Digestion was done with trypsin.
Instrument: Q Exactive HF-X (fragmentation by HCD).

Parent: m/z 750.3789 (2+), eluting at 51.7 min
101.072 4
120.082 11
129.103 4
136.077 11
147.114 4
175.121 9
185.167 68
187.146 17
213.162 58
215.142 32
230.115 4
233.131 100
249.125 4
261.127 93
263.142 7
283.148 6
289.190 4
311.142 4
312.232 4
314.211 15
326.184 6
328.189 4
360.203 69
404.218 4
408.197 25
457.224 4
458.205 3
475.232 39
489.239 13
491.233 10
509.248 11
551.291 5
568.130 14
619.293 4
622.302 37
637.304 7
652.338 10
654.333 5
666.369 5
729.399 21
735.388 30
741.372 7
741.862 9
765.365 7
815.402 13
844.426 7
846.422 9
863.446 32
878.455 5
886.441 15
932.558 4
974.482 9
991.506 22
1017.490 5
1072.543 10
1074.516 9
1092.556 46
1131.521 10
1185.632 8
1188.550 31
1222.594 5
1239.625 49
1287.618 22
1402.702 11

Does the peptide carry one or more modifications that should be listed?
Yes: deamidation on N9.

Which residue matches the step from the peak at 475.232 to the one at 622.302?
The gap amounts to 147.070; the matching residue is phenylalanine (F) at residue mass 147.068.

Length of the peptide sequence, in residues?
12 residues in total.

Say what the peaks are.
y1+ +R = 175.121; y3+ +GQ = 360.203; y4+ +N[Deamidated] = 475.232; y5+ +F = 622.302; y6+ +L = 735.388; y7+ +Q = 863.446; y8+ +Q = 991.506; y9+ +T = 1092.556; y10+ +F = 1239.625; y11+ +Y = 1402.702; b2+ +PY = 261.127; b3+ +F = 408.197; b4+ +T = 509.248; b5+ +Q = 637.304; b6+ +Q = 765.365; b7+ +L = 878.455; y4-H2O+ = 457.224; y4-NH3+ = 458.205; y7-NH3+ = 846.422; y8-NH3+ = 974.482; y10-NH3+ = 1222.594; b4-H2O+ = 491.233; b5-H2O+ = 619.293; a2+ = 233.131; p-H2O++ = 741.372; p-NH3++ = 741.862; internal TQ = 230.115; internal FT = 249.125; internal YF-CO = 283.148; internal YF = 311.142; imm. Q = 101.072; imm. F = 120.082; imm. Y = 136.077

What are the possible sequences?
- PYFTQQLFN[Deamidated]GQR [near certain]

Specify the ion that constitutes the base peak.
The peak at m/z 233.131 is a2+: the first 2 residues (PY), charge 1+, minus CO.

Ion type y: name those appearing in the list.
y1, y3, y4, y5, y6, y7, y8, y9, y10 and y11.

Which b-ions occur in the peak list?
b2, b3, b4, b5, b6 and b7.

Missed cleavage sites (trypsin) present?
No, none.